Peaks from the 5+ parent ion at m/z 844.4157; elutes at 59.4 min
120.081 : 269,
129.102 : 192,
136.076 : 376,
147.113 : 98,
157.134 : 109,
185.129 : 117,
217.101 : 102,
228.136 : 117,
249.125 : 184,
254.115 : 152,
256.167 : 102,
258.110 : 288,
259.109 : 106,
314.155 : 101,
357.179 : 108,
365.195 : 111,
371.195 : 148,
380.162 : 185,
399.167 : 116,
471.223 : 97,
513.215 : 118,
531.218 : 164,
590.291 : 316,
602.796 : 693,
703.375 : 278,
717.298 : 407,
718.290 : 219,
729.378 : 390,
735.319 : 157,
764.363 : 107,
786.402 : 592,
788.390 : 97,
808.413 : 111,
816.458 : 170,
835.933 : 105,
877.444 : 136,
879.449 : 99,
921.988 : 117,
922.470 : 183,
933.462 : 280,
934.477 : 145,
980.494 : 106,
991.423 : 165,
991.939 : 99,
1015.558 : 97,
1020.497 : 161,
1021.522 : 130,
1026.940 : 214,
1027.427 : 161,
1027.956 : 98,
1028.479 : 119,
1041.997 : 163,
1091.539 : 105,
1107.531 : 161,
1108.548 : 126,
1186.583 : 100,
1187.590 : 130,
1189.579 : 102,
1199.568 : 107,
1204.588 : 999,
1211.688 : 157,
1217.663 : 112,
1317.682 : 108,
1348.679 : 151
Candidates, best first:
#1 EFGTNWPVYMTKPDGTYIVMTVQELLPSSFGPEDLQK (prob. 90%)
Mods: none
Calculated mass: 4217.0377 Da
Matched intensity: 59%
Species: Homo sapiens
Precursor neutral mass: 4217.042 Da
Matched peaks:
120.081 : 269 "F immonium",
129.102 : 192 "y1-H2O",
136.076 : 376 "Y immonium",
147.113 : 98 "y1",
157.134 : 109 "unassigned",
185.129 : 117 "unassigned",
217.101 : 102 "unassigned",
228.136 : 117 "int. VQ",
249.125 : 184 "a2",
254.115 : 152 "unassigned",
256.167 : 102 "unassigned",
258.110 : 288 "int. QE",
259.109 : 106 "b2-H2O",
314.155 : 101 "unassigned",
357.179 : 108 "int. VQE",
365.195 : 111 "y6 2+",
371.195 : 148 "int. QEL",
380.162 : 185 "unassigned",
399.167 : 116 "unassigned",
471.223 : 97 "unassigned",
513.215 : 118 "unassigned",
531.218 : 164 "b5-H2O",
590.291 : 316 "unassigned",
602.796 : 693 "y11 2+",
703.375 : 278 "unassigned",
717.298 : 407 "b6-H2O",
718.290 : 219 "b6-NH3",
729.378 : 390 "y6",
735.319 : 157 "b6",
764.363 : 107 "unassigned",
786.402 : 592 "y7",
788.390 : 97 "unassigned",
808.413 : 111 "unassigned",
816.458 : 170 "unassigned",
835.933 : 105 "y15-NH3 2+",
877.444 : 136 "unassigned",
879.449 : 99 "unassigned",
921.988 : 117 "unassigned",
922.470 : 183 "unassigned",
933.462 : 280 "y8",
934.477 : 145 "unassigned",
980.494 : 106 "unassigned",
991.423 : 165 "unassigned",
991.939 : 99 "unassigned",
1015.558 : 97 "unassigned",
1020.497 : 161 "y9",
1021.522 : 130 "unassigned",
1026.940 : 214 "unassigned",
1027.427 : 161 "unassigned",
1027.956 : 98 "unassigned",
1028.479 : 119 "unassigned",
1041.997 : 163 "b18-H2O 2+",
1091.539 : 105 "b19-H2O 2+",
1107.531 : 161 "y10",
1108.548 : 126 "unassigned",
1186.583 : 100 "y11-H2O",
1187.590 : 130 "y11-H2O isotope",
1189.579 : 102 "unassigned",
1199.568 : 107 "unassigned",
1204.588 : 999 "y11",
1211.688 : 157 "unassigned",
1217.663 : 112 "unassigned",
1317.682 : 108 "y12",
1348.679 : 151 "unassigned"

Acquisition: The sample was obtained from Homo sapiens. Proteolysis was carried out with trypsin. Fragmentation method: HCD.